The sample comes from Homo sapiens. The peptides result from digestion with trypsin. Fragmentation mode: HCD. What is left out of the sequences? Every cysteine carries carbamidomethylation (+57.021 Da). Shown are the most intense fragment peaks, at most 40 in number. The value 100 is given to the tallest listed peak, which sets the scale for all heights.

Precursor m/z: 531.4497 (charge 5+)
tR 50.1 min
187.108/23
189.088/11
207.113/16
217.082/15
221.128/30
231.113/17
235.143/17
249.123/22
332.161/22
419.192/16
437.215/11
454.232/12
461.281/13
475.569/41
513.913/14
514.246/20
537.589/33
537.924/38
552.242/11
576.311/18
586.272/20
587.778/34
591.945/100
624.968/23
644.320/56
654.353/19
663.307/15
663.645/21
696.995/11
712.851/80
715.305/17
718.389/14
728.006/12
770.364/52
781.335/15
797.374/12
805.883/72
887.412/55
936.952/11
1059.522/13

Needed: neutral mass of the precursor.
2652.212 Da, i.e. (m/z − 1.00728) × 5.

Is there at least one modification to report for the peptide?
No, there is none to report.

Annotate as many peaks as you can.
1059.52 [y7]; 587.78 [y8(2+) +D]; 644.32 [y9(2+) +L]; 712.85 [y10(2+) +H]; 475.57 [y10(3+)]; 770.36 [y11(2+) +D]; 513.91 [y11(3+)]; 805.88 [y12(2+) +A]; 537.59 [y12(3+)]; 887.41 [y13(2+) +Y]; 591.95 [y13(3+)]; 936.95 [y14(2+) +V]; 624.97 [y14(3+)]; 663.31 [y15(3+) +D]; 697.00 [y16(3+) +T]; 249.12 [b2 +FT]; 781.34 [b7]; 797.37 [y12-NH3(2+)]; 231.11 [b2-H2O]; 332.16 [b3-H2O]; 419.19 [b4-H2O]; 221.13 [a2]; 189.09 [int(TS)]; 217.08 [int(TD)]; 437.22 [int(ADHL)]; 514.25 [y11(3+) iso1]; 537.92 [y12(3+) iso1]; 663.65 [y15(3+) iso1]

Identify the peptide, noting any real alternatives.
FTTSQTDVYADHLDWHYRQNR [0.99]

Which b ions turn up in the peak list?
b2 and b7.

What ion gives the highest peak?
Assignment for m/z 591.945: y13(3+), i.e. the last 13 residues (YADHLDWHYRQNR), charge 3+.

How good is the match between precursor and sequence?
With a calculated m/z of 531.4494, the error comes to +0.6 ppm.